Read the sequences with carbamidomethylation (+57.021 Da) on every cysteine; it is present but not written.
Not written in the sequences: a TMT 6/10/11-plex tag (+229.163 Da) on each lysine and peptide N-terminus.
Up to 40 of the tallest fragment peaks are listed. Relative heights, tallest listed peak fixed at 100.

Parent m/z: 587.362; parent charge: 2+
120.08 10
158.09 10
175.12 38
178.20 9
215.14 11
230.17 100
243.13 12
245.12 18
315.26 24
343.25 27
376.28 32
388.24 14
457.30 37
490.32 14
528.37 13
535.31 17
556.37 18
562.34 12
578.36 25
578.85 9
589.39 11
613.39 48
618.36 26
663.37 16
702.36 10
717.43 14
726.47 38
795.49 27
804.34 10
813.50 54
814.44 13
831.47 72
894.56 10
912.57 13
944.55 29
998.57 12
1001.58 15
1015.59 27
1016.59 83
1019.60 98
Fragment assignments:
175.12: y1 +R
618.36: y6
717.43: y7 +V
831.47: y8 +N
343.25: b1 +I
457.30: b2 +N
556.37: b3 +V
613.39: b4 +G
726.47: b5 +L
813.50: b6 +S
912.57: b7 +V
158.09: y1-NH3
245.12: y2-NH3
814.44: y8-NH3
795.49: b6-H2O
894.56: b7-H2O
315.26: a1
528.37: a3
578.36: precursor-H2O 2+
578.85: precursor-NH3 2+
230.17: tag ion
Best candidate: INVGLSVSR
Estimated confidence: confident, 99%
Formula: C48[13C]4H93N14[15N]O15 | Share of listed intensity explained: 59% | Bond coverage: 8 of 8 | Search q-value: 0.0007 | Termini: one end was not made by the enzyme | Residues whose order the peaks leave open: none

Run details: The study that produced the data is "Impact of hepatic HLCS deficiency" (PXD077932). Biological source: Mus musculus. Sample details: run type: fraction series; material: liver; genotype: Hlcs floxed; time: 24 h fasted; tmt mix: eGFP-injected control and iCre-injected Hlcs liver knockout; fraction: 8. Digest: trypsin. Fragmentation: HCD; instrument: Orbitrap Fusion Lumos.